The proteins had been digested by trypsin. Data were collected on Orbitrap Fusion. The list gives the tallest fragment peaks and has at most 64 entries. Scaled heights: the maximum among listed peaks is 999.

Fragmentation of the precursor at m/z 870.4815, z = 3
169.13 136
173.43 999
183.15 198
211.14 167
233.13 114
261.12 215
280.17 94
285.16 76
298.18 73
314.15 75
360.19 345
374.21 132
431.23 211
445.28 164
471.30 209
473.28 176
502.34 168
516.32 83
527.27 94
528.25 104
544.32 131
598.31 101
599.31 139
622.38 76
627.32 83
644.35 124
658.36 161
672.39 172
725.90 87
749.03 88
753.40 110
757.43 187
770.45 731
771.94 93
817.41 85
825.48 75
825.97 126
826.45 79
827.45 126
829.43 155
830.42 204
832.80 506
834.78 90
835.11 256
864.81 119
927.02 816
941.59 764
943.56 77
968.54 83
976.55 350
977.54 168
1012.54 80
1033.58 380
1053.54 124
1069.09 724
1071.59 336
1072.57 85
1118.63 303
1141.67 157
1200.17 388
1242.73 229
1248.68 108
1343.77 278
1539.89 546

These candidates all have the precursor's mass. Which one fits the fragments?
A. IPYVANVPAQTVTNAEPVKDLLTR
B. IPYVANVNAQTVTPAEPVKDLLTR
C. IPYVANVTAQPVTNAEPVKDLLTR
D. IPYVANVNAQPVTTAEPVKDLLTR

IPYVANVNAQPVTTAEPVKDLLTR, option D.

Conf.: almost certain, 99%
Marked peaks: 183.15 -> a2, 211.14 -> b2, 261.12 -> int PY, 280.17 -> int PVT-H2O, 285.16 -> int VAN, 298.18 -> int PVT, 314.15 -> int NAQ, 360.19 -> int PYV, 374.21 -> b3, 431.23 -> int PYVA, 445.28 -> a4, 471.30 -> y8(2+), 473.28 -> b4, 502.34 -> y4, 516.32 -> a5, 544.32 -> b5, 599.31 -> int PVTTAE, 644.35 -> int PYVANV, 658.36 -> b6, 672.39 -> y12(2+), 757.43 -> b7, 770.45 -> y14(2+), 825.48 -> y15-H2O(2+), 825.97 -> y15-NH3(2+), 832.80 -> y23(3+), 864.81 -> precursor-NH3(3+), 927.02 -> y17(2+), 941.59 -> y8, 976.55 -> y18(2+), 1033.58 -> y19(2+), 1053.54 -> b10-NH3, 1069.09 -> y20(2+), 1118.63 -> y21(2+), 1141.67 -> y10, 1200.17 -> y22(2+), 1242.73 -> y11, 1248.68 -> y23(2+), 1343.77 -> y12, 1539.89 -> y14